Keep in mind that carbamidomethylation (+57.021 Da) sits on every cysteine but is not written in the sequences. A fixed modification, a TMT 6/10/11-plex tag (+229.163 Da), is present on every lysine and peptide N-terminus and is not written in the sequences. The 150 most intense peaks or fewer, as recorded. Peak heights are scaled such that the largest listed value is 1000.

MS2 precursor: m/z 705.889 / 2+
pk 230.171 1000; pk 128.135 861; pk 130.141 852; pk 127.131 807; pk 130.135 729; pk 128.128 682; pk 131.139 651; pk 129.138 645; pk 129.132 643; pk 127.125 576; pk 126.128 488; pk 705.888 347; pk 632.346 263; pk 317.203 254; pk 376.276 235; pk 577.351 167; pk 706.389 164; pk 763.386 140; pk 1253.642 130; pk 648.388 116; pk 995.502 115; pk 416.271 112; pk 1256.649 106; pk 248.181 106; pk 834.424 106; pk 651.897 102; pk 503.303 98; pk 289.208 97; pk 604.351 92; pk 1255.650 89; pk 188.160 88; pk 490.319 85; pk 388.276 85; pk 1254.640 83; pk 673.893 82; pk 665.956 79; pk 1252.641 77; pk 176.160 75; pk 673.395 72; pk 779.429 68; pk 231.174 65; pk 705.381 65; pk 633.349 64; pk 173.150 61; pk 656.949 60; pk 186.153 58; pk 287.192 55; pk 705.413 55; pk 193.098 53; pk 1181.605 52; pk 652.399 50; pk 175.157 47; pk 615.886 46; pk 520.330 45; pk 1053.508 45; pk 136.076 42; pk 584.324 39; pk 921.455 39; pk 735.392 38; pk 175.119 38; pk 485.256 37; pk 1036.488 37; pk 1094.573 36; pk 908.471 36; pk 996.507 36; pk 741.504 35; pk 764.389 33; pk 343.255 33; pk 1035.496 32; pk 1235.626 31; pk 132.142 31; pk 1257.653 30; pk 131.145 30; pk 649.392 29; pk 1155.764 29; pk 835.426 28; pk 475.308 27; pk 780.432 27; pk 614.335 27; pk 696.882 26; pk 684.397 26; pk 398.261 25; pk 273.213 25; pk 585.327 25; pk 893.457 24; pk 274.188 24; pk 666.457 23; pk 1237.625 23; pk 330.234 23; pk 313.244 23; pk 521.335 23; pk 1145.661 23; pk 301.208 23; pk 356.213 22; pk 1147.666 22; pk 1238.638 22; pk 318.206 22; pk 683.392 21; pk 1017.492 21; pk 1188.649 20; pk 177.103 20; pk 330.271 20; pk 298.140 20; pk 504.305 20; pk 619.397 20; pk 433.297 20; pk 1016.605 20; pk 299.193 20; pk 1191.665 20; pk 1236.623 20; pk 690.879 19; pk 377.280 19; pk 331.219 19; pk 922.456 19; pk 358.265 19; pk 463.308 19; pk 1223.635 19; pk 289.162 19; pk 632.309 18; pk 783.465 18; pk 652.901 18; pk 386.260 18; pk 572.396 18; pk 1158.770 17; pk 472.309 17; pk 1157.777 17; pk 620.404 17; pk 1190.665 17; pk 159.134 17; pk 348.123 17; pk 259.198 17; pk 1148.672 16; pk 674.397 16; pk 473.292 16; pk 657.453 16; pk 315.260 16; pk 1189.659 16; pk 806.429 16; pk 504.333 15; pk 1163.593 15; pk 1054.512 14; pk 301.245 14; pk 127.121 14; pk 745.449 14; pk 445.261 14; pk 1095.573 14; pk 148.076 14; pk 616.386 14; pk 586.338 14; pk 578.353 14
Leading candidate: SVSEMASNK
ID confidence: 0.99
Molecular formula: C53[13C]8H105N13[15N]2O20S; Monoisotopic mass: 1409.7590 Da; Intensity explained: 78%; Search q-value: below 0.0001
Peak assignments: 126.128 [reporter ion], 127.121 [reporter ion], 127.125 [reporter ion], 127.131 [reporter ion], 128.128 [reporter ion], 128.135 [reporter ion], 129.132 [reporter ion], 129.138 [reporter ion], 130.135 [reporter ion], 130.141 [reporter ion], 131.139 [reporter ion], 131.145 [reporter ion], 132.142 [reporter ion 13C], 230.171 [whole tag], 231.174 [whole tag 13C], 289.208 [a1], 317.203 [b1], 318.206 [b1 13C], 348.123 [int. SEM], 358.265 [y1-H2O], 376.276 [y1], 377.280 [y1 13C], 388.276 [a2], 398.261 [b2-H2O], 416.271 [b2], 472.309 [y2-H2O], 473.292 [y2-NH3], 475.308 [a3], 490.319 [y2], 503.303 [b3], 504.305 [b3 13C], 577.351 [y3], 578.353 [y3 13C], 604.351 [a4], 614.335 [b4-H2O], 632.346 [b4], 633.349 [b4 13C], 648.388 [y4], 649.392 [y4 13C], 696.882 [precursor-H2O²⁺], 705.888 [precursor²⁺], 706.389 [precursor²⁺ 13C], 735.392 [a5], 763.386 [b5], 764.389 [b5 13C], 779.429 [y5], 780.432 [y5 13C], 806.429 [a6], 834.424 [b6], 835.426 [b6 13C], 893.457 [a7], 908.471 [y6], 921.455 [b7], 922.456 [b7 13C], 995.502 [y7], 996.507 [y7 13C], 1017.492 [b8-H2O], 1035.496 [b8], 1094.573 [y8], 1095.573 [y8 13C]

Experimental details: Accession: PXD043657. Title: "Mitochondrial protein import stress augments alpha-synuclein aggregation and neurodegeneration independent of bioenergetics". The analysed material came from Mus musculus. Experimental condition: material: spinal cord, Triton X-100 insoluble fraction; extract: 0.5% Triton X-100 insoluble fraction. Enzyme used for proteolysis: trypsin. Data acquired on Orbitrap Fusion Lumos.